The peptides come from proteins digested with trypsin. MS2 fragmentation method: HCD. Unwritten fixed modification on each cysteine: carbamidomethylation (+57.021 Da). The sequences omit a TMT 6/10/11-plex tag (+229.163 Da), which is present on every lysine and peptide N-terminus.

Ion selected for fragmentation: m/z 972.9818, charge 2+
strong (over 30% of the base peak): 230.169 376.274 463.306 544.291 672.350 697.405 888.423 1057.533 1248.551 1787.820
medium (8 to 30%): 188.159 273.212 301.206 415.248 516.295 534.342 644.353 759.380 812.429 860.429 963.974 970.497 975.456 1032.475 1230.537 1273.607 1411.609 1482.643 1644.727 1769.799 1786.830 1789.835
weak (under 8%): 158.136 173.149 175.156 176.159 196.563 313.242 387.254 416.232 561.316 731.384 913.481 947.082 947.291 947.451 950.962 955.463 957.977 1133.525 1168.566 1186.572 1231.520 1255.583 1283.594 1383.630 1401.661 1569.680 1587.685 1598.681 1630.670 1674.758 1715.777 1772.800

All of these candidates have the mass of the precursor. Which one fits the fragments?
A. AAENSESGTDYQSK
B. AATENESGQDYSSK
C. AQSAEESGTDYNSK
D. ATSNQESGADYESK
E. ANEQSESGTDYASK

E: ANEQSESGTDYASK. Matching the b and y ions to the spectrum gives 8 for A, 6 for B, 7 for C, 9 for D and 24 for E.

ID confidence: confident, 99%
Fragment matches: 230.169 [whole tag], 273.212 [a(1)], 301.206 [b(1)], 376.274 [y(1)], 387.254 [a(2)], 415.248 [b(2)], 463.306 [y(2)], 516.295 [a(3)], 534.342 [y(3)], 544.291 [b(3)], 644.353 [a(4)], 672.350 [b(4)], 697.405 [y(4)], 731.384 [a(5)], 759.380 [b(5)], 812.429 [y(5)], 860.429 [a(6)], 888.423 [b(6)], 913.481 [y(6)], 963.974 [precursor-H2O 2+], 970.497 [y(7)], 975.456 [b(7)], 1032.475 [b(8)], 1057.533 [y(8)], 1133.525 [b(9)], 1168.566 [y(9)-H2O], 1186.572 [y(9)], 1230.537 [b(10)-H2O], 1231.520 [b(10)-NH3], 1248.551 [b(10)], 1255.583 [y(10)-H2O], 1273.607 [y(10)], 1401.661 [y(11)], 1411.609 [b(11)], 1482.643 [b(12)], 1569.680 [b(13)]